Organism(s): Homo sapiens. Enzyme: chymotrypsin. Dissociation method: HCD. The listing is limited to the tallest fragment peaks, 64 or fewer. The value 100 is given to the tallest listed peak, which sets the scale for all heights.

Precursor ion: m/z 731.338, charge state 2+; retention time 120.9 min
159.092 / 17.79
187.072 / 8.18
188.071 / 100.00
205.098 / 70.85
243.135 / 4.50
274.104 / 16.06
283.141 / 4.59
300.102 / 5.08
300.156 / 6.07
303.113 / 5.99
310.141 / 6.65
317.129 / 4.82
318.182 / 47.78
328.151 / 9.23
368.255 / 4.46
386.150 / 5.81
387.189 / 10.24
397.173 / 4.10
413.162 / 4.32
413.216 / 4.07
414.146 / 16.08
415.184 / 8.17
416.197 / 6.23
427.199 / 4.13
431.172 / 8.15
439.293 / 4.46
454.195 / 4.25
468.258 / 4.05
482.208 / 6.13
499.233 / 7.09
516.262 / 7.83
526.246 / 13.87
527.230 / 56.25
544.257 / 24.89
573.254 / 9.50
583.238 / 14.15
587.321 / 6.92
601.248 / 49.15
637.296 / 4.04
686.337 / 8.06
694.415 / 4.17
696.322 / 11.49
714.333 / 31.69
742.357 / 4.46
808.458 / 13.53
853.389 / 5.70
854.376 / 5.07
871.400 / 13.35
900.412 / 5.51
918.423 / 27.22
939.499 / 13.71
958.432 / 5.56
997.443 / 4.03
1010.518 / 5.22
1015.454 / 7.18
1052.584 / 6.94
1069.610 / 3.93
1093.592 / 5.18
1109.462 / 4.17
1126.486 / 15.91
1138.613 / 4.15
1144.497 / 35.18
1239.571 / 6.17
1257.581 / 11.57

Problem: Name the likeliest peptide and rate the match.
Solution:
1. QGMNLPTESGELW, 99%

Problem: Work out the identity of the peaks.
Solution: y_1 = 205.098; b_5-NH3 = 527.230; internal PTESGE = 601.248; y_2 = 318.182; b_11 = 1144.497; y_8 = 918.423; b_5 = 544.257; Imm-W = 159.092; b_4-NH3 = 414.146; internal ESG = 274.104; b_11-H2O = 1126.486; b_5-H2O = 526.246; b_8 = 871.400; b_12 = 1257.581; internal SGEL = 387.189; internal PTE = 328.151; internal GE = 187.072; internal PTES = 415.184; b_4 = 431.172; a_5 = 516.262; b_10 = 1015.454; internal PTE-H2O = 310.141; internal GMNL = 416.197; b_12-H2O = 1239.571; internal GEL = 300.156; internal GMN = 303.113; b_8-H2O = 853.389; b_9 = 958.432; y_8-H2O = 900.412; b_3-NH3 = 300.102; b_8-NH3 = 854.376; b_3 = 317.129; internal EL = 243.135; b_7 = 742.357; b_4-H2O = 413.162; b_10-H2O = 997.443

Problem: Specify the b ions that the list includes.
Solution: b3, b4, b5, b7, b8, b9, b10, b11 and b12.

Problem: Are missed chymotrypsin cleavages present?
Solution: n = 1; after L12.

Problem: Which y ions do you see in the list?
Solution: y1, y2 and y8.

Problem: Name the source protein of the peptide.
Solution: Pepsin A-4 (PGA4, P0DJD7), residues 349 to 361; it is shared, with other genes numbering 1.